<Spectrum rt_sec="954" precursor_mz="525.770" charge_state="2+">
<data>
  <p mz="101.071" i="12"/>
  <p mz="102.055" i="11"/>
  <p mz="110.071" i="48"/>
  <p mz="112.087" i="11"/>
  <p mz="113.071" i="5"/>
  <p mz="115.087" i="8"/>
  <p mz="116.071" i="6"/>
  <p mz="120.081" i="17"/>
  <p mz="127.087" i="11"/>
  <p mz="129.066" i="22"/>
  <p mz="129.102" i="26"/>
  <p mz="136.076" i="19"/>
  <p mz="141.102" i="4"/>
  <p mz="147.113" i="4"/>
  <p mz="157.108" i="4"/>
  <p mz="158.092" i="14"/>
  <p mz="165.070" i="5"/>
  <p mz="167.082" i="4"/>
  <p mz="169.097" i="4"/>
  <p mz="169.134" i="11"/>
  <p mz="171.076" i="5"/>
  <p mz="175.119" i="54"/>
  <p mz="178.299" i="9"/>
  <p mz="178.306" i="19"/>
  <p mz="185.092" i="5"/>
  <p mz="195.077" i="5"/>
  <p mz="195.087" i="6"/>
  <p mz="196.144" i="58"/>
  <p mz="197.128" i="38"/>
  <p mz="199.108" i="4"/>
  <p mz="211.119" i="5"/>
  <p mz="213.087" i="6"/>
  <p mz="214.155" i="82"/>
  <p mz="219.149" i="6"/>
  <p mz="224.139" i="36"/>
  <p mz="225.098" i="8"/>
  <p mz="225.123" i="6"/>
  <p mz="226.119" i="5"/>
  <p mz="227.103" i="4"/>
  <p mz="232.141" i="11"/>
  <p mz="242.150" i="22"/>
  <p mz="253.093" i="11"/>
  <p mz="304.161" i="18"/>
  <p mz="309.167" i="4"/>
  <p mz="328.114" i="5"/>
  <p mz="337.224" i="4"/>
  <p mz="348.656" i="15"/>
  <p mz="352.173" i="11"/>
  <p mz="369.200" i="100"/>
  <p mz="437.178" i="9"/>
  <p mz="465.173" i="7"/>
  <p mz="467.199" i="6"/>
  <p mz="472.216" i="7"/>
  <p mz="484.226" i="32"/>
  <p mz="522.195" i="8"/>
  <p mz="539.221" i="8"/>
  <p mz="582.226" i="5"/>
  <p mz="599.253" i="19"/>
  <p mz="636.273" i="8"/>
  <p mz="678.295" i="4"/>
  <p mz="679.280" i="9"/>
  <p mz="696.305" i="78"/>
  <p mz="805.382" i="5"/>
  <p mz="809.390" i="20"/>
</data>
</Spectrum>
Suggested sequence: QIIPDDHGR
ID confidence: 99%
Modifications: none
Explained intensity: 64%
Bond coverage: 7 of 8
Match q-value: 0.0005
From protein: Transgelin (O3P69_001276, A0AAW0USA0)
Location: 365-373
Taxon: Scylla paramamosain
Stretches of unproven order: Q1-I2
Ions assigned:
| m/z | ion |
|---|---|
| 101.07 | a1 |
| 110.07 | imm(H) |
| 112.09 | imm(R-NH3) |
| 157.11 | y1-H2O |
| 158.09 | y1-NH3 |
| 175.12 | y1 |
| 185.09 | internal PD-CO |
| 195.09 | internal HG |
| 213.09 | internal PD |
| 214.16 | a2 |
| 224.14 | b2-H2O |
| 225.10 | internal DH-CO |
| 225.12 | b2-NH3 |
| 232.14 | y2 |
| 242.15 | b2 |
| 253.09 | internal DH |
| 328.11 | internal PDD |
| 337.22 | b3-H2O |
| 348.66 | y6(2+) |
| 352.17 | y3-NH3 |
| 369.20 | y3 |
| 465.17 | internal PDDH |
| 467.20 | y4-NH3 |
| 484.23 | y4 |
| 522.20 | internal PDDHG |
| 582.23 | y5-NH3 |
| 599.25 | y5 |
| 678.30 | y6-H2O |
| 679.28 | y6-NH3 |
| 696.31 | y6 |
| 809.39 | y7 |

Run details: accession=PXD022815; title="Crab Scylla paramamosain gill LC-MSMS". Derived from Scylla paramamosain. Proteolysis was carried out with trypsin. MS/MS on Orbitrap Fusion Lumos, fragmentation by HCD.